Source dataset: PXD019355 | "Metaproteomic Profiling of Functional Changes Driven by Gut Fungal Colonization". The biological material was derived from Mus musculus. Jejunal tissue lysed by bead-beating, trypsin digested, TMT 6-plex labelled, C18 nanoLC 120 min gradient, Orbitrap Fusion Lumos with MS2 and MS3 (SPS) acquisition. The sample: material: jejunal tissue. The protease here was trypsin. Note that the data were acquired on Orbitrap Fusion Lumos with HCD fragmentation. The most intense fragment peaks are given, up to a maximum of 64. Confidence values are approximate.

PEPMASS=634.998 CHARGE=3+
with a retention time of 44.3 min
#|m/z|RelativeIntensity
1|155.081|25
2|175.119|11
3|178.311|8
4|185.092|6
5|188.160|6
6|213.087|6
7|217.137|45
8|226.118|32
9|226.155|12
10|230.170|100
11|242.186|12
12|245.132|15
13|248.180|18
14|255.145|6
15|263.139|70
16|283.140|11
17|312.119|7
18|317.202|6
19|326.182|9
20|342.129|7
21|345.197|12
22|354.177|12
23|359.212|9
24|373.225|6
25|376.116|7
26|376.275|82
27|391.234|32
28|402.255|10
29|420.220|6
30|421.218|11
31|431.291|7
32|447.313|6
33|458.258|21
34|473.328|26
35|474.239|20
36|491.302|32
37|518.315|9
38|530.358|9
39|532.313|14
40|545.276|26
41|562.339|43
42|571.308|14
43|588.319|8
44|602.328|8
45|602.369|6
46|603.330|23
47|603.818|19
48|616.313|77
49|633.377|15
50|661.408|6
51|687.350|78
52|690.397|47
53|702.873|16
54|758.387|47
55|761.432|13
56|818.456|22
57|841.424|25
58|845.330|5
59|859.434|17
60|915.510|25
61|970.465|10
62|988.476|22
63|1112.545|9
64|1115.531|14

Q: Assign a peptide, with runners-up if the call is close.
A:
* (+229.16)-DEAAAATEPGAGAADK(+229.16) 0.99

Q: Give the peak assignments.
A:
155.081: internal PG
226.118: internal PGA
230.170: intact tag
283.140: internal PGAG
317.202: a1
345.197: b1
354.177: internal PGAGA
376.275: y1
458.258: y8++
474.239: b2
491.302: y2
545.276: b3
562.339: y3
588.319: a4
616.313: b4
633.377: y4
687.350: b5
690.397: y5
758.387: b6
761.432: y6
818.456: y7
841.424: b7-H2O
859.434: b7
915.510: y8
970.465: b8-H2O
988.476: b8

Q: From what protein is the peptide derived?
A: Myristoylated alanine-rich C-kinase substrate (Marcks, P26645), residues 86 to 101.

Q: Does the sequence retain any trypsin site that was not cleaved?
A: The peptide contains none.

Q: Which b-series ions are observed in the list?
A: b1, b2, b3, b4, b5, b6, b7 and b8.

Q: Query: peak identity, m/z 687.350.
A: That's b5 at m/z 687.350, in other words the first 5 residues (DEAAA), charge 1+.